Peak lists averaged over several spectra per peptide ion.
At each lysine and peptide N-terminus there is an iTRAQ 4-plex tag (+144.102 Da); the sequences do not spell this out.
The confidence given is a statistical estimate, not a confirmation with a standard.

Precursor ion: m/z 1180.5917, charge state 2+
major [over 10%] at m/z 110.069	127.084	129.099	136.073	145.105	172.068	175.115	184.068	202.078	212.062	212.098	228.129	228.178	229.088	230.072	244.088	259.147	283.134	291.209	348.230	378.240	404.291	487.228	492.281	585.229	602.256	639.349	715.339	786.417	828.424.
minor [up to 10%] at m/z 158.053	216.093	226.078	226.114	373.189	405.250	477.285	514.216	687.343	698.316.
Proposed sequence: NNNDLIFNNEEIFFNSK
Estimated confidence: 0.99
Chemical formula: C100[13C]6H158N26[15N]2O33; Backbone bonds with an ion: 11 of 16; Order not shown by the fragments: F7-I12
Matched peaks: b4 = 602.256 | y1 = 291.209 | b5 = 715.339 | tag ion = 145.105 | y2 = 378.240 | y3 = 492.281 | NN internal = 229.088 | y4 = 639.349 | y5 = 786.417 | b1 = 259.147 | NS-H2O internal = 184.068 | b4-NH3 = 585.229 | b6 = 828.424 | NS internal = 202.078 | b3 = 487.228 | NE internal = 244.088 | ND internal = 230.072 | a5 = 687.343 | b5-NH3 = 698.316 | NE-CO internal = 216.093 | NE-H2O internal = 226.078 | b2 = 373.189

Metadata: Species sampled: Plasmodium falciparum. Fragmentation = HCD.